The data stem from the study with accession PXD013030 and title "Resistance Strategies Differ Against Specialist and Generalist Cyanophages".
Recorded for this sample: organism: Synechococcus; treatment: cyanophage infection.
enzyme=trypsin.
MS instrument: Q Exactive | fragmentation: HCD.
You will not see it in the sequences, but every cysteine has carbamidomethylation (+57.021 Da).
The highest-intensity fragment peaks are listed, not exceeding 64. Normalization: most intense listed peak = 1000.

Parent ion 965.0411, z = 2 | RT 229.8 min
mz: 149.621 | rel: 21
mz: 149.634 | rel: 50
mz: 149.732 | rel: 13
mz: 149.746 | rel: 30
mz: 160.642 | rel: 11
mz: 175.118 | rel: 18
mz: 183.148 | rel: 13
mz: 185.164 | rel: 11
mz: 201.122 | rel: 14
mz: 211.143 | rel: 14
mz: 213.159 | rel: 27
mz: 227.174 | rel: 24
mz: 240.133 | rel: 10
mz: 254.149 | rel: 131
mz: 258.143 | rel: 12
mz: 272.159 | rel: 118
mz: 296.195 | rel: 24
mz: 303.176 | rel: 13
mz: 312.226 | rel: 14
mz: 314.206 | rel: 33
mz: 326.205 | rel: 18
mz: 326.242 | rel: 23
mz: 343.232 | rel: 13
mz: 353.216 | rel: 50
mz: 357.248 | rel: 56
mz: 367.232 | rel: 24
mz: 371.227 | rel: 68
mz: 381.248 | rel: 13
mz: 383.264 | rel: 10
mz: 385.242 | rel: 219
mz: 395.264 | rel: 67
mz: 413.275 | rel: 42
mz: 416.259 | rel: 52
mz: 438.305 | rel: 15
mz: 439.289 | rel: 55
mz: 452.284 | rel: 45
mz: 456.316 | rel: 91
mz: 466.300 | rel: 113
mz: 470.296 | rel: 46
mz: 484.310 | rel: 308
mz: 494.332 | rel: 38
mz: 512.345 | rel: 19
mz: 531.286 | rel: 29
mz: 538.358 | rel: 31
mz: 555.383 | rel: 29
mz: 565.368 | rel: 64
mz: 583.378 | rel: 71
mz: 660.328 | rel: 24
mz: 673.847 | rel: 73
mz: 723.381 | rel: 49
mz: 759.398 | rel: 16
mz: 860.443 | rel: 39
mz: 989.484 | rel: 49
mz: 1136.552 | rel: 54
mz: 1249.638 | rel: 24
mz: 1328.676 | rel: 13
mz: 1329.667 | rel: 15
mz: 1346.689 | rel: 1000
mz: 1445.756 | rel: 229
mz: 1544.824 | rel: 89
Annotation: 175.12 = y1 +R; 303.18 = y2 +Q; 416.26 = y3 +L; 531.29 = y4 +D; 660.33 = y5 +E; 759.40 = y6 +V; 860.44 = y7 +T; 989.48 = y8 +E; 1136.55 = y9 +F; 1249.64 = y10 +L; 1346.69 = y11 +P; 673.85 = y11^2; 1445.76 = y12 +V; 723.38 = y12^2; 1544.82 = y13 +V; 272.16 = b3 +ASL; 385.24 = b4 +L; 484.31 = b5 +V; 583.38 = b6 +V; 1328.68 = y11-18; 1329.67 = y11-17; 254.15 = b3-18; 367.23 = b4-18; 466.30 = b5-18; 565.37 = b6-18; 357.25 = a4; 456.32 = a5; 555.38 = a6; 183.15 = internal PL-28; 185.16 = internal LV-28; 201.12 = internal SL; 211.14 = internal PL; 213.16 = internal LV; 227.17 = internal LL; 296.20 = internal VVP; 312.23 = internal LVV; 314.21 = internal SLL; 326.24 = internal LLV; 413.28 = internal SLLV
Best hit: ASLLVVPLFETVEDLQR
Confidence: near certain
Theoretical neutral mass: 1928.0619 Da
Explained intensity: 84%
Backbone bonds with an ion: 14 of 16
Stretches of unproven order: A1-L3